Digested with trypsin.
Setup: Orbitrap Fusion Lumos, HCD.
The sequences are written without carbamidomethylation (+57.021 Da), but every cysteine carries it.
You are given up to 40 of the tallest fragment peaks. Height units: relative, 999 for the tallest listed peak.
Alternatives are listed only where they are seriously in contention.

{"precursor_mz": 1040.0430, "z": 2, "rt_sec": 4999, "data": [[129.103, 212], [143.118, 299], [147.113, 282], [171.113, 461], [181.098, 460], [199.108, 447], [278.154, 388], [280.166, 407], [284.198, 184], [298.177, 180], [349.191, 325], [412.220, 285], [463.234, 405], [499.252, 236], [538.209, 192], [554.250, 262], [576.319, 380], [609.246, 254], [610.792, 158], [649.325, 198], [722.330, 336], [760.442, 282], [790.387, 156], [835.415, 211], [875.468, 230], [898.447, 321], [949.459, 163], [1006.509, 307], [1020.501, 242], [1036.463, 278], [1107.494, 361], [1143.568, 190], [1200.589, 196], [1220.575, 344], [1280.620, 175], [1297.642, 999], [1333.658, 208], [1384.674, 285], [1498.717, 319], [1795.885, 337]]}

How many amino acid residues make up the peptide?
20 amino acid residues.

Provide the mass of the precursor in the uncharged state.
The m/z less the proton mass (1.00728), all multiplied by 2, is 2078.071 Da.

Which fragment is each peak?
y1-H2O at 129.103 | a2 at 143.118 | y1 at 147.113 | b2 at 171.113 | int. PT-H2O at 181.098 | int. PT at 199.108 | y2 at 278.154 | int. PTV-H2O at 280.166 | b3 at 284.198 | int. PTV at 298.177 | y3 at 349.191 | int. PTVN at 412.220 | y4 at 463.234 | int. PTVNS at 499.252 | int. PGHMD at 538.209 | y5 at 576.319 | int. PGHMDA at 609.246 | y12++ at 649.325 | y7 at 760.442 | y15-H2O++ at 790.387 | y8 at 875.468 | y17++ at 898.447 | y9 at 1006.509 | y10 at 1143.568 | y11 at 1200.589 | y12-NH3 at 1280.620 | y12 at 1297.642 | y13 at 1384.674 | y14 at 1498.717 | y17 at 1795.885

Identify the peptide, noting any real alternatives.
GLIPTVNSPGHMDAILNAMK (almost certain, 99%)

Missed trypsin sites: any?
There are none.

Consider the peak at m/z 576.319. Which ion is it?
m/z 576.319 is y5: the last 5 residues (LNAMK), charge 1+.

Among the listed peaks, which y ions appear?
y1, y2, y3, y4, y5, y7, y8, y9, y10, y11, y12, y13, y14 and y17.

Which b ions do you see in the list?
b2 and b3.